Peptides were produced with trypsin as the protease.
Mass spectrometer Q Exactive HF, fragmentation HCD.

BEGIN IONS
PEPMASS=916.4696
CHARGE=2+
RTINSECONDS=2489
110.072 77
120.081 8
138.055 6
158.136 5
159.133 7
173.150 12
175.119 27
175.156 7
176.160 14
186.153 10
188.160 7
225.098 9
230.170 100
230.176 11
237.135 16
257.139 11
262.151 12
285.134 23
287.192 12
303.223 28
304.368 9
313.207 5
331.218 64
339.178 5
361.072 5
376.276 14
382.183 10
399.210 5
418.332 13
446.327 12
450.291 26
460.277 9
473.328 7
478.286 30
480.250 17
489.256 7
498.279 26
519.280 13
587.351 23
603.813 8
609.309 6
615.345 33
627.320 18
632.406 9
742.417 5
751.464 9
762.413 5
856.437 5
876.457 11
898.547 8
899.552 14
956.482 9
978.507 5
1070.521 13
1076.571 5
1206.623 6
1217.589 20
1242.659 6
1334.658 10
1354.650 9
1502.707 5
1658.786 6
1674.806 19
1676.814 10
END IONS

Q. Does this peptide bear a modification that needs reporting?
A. Yes, modified as follows: a TMT 6/10/11-plex tag on the N-terminus.

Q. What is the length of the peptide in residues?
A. Residue count: 13.

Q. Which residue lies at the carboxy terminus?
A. Arginine (R).

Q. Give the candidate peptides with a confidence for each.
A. [+229.1629]-TFHFNTVEEVHSR, confident, 99%

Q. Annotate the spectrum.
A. whole tag at 230.170 | immonium H at 110.072 | b_1 at 331.218 | b_3 at 615.345 | b_2 at 478.286 | a_1 at 303.223 | y_1 at 175.119 | a_2 at 450.291 | y_4 at 498.279 | internal FH at 285.134 | a_3 at 587.351 | y_10 at 1217.589 | y_5 at 627.320 | b_6-H2O^2+ at 480.250 | internal VH at 237.135 | y_9 at 1070.521 | y_2 at 262.151 | b_5 at 876.457 | internal FH-CO at 257.139 | y_3-NH3 at 382.183 | b_9 at 1334.658 | y_11 at 1354.650 | internal HS at 225.098 | b_2-H2O at 460.277 | y_8 at 956.482 | immonium F at 120.081 | b_6^2+ at 489.256 | b_7 at 1076.571 | b_4 at 762.413 | y_3 at 399.210

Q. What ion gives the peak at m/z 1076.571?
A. The ion at m/z 1076.571 is b_7, corresponding to the first 7 residues (TFHFNTV), charge 1+.

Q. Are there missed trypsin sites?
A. Missed sites: 0.